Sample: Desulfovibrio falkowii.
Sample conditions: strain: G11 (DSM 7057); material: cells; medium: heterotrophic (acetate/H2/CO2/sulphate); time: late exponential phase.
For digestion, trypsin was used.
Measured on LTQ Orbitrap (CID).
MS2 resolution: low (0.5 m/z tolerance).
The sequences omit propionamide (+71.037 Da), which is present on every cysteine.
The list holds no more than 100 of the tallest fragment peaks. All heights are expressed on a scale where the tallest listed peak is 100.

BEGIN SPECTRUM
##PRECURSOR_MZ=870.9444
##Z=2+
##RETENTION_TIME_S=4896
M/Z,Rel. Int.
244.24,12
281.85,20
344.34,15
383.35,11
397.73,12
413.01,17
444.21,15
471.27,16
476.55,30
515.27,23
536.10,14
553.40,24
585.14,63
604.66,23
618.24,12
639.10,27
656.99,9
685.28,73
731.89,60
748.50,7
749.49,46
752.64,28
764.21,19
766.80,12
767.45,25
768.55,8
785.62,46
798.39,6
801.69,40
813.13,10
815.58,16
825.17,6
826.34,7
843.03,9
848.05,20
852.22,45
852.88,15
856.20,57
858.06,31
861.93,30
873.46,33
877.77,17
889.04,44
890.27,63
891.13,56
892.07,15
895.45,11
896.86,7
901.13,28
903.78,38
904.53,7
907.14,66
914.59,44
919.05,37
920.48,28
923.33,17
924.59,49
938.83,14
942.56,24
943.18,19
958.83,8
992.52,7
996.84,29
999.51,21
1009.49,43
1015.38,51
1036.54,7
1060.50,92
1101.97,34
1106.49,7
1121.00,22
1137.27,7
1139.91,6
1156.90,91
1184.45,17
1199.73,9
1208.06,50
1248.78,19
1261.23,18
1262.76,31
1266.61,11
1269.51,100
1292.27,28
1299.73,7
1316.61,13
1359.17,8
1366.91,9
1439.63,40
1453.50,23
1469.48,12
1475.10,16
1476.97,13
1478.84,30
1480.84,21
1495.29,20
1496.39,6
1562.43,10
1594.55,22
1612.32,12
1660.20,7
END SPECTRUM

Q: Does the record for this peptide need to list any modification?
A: No.

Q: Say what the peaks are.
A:
444.21  a5
585.14  b6
685.28  y12++
748.50  b14++
749.49  y13++
767.45  y7
768.55  y7 isotope
826.34  y15-H2O++
861.93  prec-H2O++
895.45  y8
992.52  y9-NH3
1009.49  y9
1137.27  b10
1269.51  y11
1594.55  b15

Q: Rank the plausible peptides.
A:
1. AGDEVLFNKYAGTEVK: almost certain

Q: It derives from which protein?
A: Co-chaperonin GroES (groES, A0ABQ0E6B4), residues 61 to 76.

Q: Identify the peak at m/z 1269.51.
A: You are looking at y11 at m/z 1269.51, which corresponds to the last 11 residues (LFNKYAGTEVK), charge 1+.

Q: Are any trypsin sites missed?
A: Yes: after K9 (1 in all).

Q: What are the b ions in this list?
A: b6, b10, b14 and b15.